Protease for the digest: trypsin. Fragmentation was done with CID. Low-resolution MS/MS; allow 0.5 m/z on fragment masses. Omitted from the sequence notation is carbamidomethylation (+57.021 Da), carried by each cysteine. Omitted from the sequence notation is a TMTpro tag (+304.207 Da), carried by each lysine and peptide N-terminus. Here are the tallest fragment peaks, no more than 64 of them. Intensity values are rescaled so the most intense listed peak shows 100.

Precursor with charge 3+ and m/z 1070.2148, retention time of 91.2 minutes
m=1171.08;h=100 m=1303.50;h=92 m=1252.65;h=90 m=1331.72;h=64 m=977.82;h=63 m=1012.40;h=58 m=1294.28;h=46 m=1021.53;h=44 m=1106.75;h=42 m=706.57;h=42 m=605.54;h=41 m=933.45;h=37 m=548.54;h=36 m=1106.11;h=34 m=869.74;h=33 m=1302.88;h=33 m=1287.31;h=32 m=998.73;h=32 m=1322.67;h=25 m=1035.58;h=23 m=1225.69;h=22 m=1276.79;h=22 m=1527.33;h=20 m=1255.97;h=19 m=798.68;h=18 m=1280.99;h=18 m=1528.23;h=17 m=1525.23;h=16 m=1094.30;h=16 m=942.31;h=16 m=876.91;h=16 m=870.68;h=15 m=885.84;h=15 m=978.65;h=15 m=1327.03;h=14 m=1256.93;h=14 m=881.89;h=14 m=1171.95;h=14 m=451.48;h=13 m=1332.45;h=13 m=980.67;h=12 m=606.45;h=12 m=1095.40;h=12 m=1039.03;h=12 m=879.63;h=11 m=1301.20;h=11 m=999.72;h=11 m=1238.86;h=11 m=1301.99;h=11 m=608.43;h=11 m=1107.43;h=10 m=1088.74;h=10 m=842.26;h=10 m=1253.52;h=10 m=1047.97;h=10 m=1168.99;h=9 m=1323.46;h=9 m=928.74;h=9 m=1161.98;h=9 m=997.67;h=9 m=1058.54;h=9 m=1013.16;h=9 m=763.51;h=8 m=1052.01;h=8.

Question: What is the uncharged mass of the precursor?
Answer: M = (m/z − 1.00728) × 3 = 3207.623 Da.

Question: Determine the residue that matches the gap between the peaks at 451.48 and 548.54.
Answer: Observed difference: 97.06. Matching residue: proline (P). Residue mass: 97.05.

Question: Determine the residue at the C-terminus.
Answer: Lysine (K)

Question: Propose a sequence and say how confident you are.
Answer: STDRDWETASAASSLASVAEYTGPK
P(correct): 99%

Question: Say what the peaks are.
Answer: 451.48 y1 | 548.54 y2 | 605.54 y3 | 606.45 y3+i | 608.43 b3 | 706.57 y4 | 798.68 b12(2+) or y13-H2O(2+) | 842.26 b13(2+) | 869.74 y5 | 870.68 y5+i | 879.63 b5 | 885.84 b14(2+) | 942.31 b15(2+) | 977.82 b16(2+) | 980.67 y6-H2O | 998.73 y6 | 999.72 y6+i | 1106.11 b19(2+) | 1238.86 y9-NH3 | 1255.97 y9 | 1256.93 y9+i | 1301.20 y22(2+) | 1302.88 b22(2+) | 1327.03 y10

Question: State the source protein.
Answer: Calmodulin-regulated spectrin-associated protein 1 (CAMSAP1, Q5T5Y3), residues 1441 to 1465.

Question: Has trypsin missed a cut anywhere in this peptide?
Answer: Missed sites: 1, after R4.

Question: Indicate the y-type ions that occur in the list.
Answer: y1, y2, y3, y4, y5, y6, y9, y10 and y22.

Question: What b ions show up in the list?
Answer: b3, b5, b13, b14, b15, b16, b19 and b22.